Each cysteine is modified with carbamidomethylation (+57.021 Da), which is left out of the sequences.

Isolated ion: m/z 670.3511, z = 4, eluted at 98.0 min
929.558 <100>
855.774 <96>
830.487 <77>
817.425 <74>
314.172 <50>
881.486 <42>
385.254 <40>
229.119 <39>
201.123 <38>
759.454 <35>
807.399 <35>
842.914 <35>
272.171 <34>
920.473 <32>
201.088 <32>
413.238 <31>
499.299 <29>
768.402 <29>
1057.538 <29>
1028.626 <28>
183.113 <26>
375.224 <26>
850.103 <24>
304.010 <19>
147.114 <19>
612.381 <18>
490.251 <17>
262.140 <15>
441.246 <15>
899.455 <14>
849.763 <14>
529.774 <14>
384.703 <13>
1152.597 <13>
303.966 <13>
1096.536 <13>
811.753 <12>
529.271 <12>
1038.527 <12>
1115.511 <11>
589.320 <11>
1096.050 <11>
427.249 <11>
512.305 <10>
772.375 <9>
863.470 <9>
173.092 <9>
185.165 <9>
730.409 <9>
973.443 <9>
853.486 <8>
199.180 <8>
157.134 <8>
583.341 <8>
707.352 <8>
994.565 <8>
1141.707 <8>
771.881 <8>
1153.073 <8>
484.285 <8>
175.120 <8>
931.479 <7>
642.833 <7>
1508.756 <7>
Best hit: IDSARPQILAAEENLHSMIVDLDK
Conf.: firm, 99%
Mods: none | Theoretical neutral mass: 2677.3745 Da | Error: +0.3 ppm | Explained intensity: 50% | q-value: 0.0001 | Protein's organism: Danio rerio
Ions assigned: 147.114 y1, 173.092 internal-AE-CO, 201.088 internal-AE, 201.123 a2, 229.119 b2, 262.140 y2, 375.224 y3, 384.703 b7^2, 441.246 b8^2, 490.251 y4, 529.271 y9^2, 529.774 y9^2 M+1, 589.320 y5, 642.833 y11^2, 707.352 y12^2, 768.402 b7, 771.881 y13^2, 807.399 y14^2, 817.425 y22^3, 842.914 y15^2, 853.486 a8, 855.774 y23^3, 863.470 b8-H2O, 881.486 b8, 899.455 y16^2, 920.473 y8, 994.565 b9, 1057.538 y9, 1152.597 b21^2, 1508.756 b14

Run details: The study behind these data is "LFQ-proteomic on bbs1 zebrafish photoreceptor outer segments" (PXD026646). Sample origin: Danio rerio. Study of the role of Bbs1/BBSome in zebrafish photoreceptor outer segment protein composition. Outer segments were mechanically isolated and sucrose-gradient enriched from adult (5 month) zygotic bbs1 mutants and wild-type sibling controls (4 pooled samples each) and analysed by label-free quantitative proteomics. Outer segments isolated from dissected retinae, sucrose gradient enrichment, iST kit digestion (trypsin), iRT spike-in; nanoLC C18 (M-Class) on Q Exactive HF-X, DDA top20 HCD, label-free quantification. Experimental condition: material: photoreceptor outer segments (retina); genotype: bbs1 knockout; time: adult, 5 months; extract: sucrose gradient enriched outer segments. The proteins had been digested by trypsin. Fragmented using HCD.